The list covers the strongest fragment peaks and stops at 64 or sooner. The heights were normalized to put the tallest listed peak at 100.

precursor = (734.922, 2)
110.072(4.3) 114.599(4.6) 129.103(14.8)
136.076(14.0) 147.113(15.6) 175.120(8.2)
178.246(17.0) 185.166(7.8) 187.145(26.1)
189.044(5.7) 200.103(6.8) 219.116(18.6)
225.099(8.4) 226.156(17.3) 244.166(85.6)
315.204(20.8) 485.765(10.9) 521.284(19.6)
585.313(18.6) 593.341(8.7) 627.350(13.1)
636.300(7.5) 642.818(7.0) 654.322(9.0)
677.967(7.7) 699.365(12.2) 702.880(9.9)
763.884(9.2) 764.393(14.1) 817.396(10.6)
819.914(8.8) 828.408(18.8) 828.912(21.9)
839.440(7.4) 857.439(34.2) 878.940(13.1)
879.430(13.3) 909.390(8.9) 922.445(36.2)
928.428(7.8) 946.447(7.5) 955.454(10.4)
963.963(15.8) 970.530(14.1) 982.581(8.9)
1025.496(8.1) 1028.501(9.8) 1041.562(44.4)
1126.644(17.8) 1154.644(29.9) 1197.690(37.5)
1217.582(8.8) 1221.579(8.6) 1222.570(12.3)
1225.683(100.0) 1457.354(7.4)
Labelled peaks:
  129.10 y1-H2O
  147.11 y1
  226.16 y2-H2O
  244.17 y2
  315.20 y3
  485.77 b8²⁺
  521.28 b9²⁺
  627.35 b5
  857.44 b7
  970.53 b8
  1041.56 b9
  1126.64 a10
  1154.64 b10
  1197.69 a11
  1225.68 b11
Best hit: RLLEDTEIALAPK
Estimated confidence: firm
Formula: C65H113N17O21; Explained intensity: 50%; Neutral mass: 1467.829 Da; Order not fixed by the main ion series: R1-D5, T6-E7

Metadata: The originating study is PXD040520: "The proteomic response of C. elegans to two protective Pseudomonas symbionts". Species of origin: Caenorhabditis elegans. Sample details: material: whole body; genotype: wild type; treatment: Escherichia coli OP50 (control); time: 12 h post L4 (young adult); medium: peptone-free medium plates. Proteolysis was carried out with trypsin. Run on Orbitrap Fusion Lumos, fragmented with HCD.